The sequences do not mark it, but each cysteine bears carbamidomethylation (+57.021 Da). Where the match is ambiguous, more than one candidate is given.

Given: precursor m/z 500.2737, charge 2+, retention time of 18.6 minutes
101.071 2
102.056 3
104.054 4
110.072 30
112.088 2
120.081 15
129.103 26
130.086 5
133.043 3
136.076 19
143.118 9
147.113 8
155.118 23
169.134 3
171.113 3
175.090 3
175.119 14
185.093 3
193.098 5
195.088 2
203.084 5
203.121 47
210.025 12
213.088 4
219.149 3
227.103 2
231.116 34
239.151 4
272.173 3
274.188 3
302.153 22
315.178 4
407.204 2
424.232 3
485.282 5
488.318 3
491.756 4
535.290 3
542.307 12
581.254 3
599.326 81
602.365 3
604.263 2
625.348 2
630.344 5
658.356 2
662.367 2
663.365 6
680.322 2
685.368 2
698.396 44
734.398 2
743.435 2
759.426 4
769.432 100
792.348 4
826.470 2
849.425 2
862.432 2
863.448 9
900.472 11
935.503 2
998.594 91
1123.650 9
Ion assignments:
ion	m/z
y1	175.119
y2	274.188
y4	485.282
y5	542.307
y6	599.326
y7	698.396
y8	769.432
y9	900.472
b2	231.116
b3	302.153
a2	203.121
p-NH3 2+	491.756
internal AV-CO	143.118
internal AV	171.113
internal MA-CO	175.090
internal MA	203.084
imm(M)	104.054
imm(R-NH3)	112.088
Candidates, best first:
1. VMAVGGPNVR (confident)
Modifications: none
Calculated mass: 998.5331 Da
Backbone bonds with an ion: 8 of 9
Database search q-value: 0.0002
Protein's organism: Acanthamoeba castellanii

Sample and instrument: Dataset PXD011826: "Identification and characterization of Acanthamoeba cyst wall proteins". Sample origin: Acanthamoeba castellanii str. Neff. Conditions of this sample: strain: Neff; material: purified mature cyst walls. The proteins were cleaved with trypsin.